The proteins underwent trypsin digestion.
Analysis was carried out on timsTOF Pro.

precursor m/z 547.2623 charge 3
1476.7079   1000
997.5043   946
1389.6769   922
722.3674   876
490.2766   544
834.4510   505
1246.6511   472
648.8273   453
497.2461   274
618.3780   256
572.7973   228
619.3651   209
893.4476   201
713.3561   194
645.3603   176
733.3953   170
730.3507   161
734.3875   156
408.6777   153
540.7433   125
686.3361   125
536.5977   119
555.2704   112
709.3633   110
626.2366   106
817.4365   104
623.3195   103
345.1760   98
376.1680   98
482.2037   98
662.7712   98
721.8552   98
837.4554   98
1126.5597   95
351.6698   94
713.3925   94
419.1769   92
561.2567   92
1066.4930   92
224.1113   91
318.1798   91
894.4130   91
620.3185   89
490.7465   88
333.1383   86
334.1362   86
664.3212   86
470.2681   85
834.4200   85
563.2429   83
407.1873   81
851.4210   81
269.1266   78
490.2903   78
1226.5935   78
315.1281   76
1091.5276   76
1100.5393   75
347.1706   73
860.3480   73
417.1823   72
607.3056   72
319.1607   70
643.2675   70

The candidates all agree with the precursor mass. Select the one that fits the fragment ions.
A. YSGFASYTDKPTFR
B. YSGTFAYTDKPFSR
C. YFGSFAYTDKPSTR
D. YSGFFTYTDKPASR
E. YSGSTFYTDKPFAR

The answer is YSGSTFYTDKPFAR, option E.

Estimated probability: 0.99
Fragment assignments: 333.1383 -> int(SGST); 345.1760 -> int(TDK); 490.2766 -> y4; 490.7465 -> y8-NH3²⁺; 572.7973 -> y9²⁺; 618.3780 -> y5; 623.3195 -> y10²⁺; 643.2675 -> b6; 686.3361 -> y12-H2O²⁺; 730.3507 -> y13-NH3²⁺; 733.3953 -> y6; 817.4365 -> y7-NH3; 834.4510 -> y7; 997.5043 -> y8; 1126.5597 -> y9-H2O; 1389.6769 -> y12; 1476.7079 -> y13